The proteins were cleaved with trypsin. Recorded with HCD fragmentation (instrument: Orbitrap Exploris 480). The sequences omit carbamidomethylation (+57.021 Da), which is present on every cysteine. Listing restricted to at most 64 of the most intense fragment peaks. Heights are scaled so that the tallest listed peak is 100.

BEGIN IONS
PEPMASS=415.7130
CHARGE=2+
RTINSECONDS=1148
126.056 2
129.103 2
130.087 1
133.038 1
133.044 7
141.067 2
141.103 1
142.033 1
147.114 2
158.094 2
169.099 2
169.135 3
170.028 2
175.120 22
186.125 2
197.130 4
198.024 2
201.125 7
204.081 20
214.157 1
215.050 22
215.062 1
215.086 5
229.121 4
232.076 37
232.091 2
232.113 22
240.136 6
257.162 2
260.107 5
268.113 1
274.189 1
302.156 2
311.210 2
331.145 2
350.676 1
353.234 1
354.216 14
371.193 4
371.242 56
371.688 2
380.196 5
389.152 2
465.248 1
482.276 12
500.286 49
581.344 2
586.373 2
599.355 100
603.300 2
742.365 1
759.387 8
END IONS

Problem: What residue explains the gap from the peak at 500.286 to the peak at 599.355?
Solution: It works out to 99.069, which fits valine (V) (residue mass 99.068).

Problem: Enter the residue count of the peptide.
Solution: Residue count: 7.

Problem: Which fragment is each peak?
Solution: y1 +R at 175.120, y2 +V at 274.189, y3 +P at 371.242, y4 +E at 500.286, y5 +V at 599.355, y6 +C at 759.387, y6^2+ at 380.196, b2 +AC at 232.076, b3 +V at 331.145, y1-NH3 at 158.094, y2-NH3 at 257.162, y3-H2O at 353.234, y3-NH3 at 354.216, y4-H2O at 482.276, y5-H2O at 581.344, y6-NH3 at 742.365, y6-H2O^2+ at 371.193, y6-NH3^2+ at 371.688, a2 at 204.081, internal PV-CO at 169.135, internal PV at 197.130, internal VE-CO at 201.125, internal VE at 229.121, internal CV-CO at 232.113, internal CV at 260.107, internal CVE at 389.152, Imm-C(cam) at 133.044

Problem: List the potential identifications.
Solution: ACVEPVR (0.99)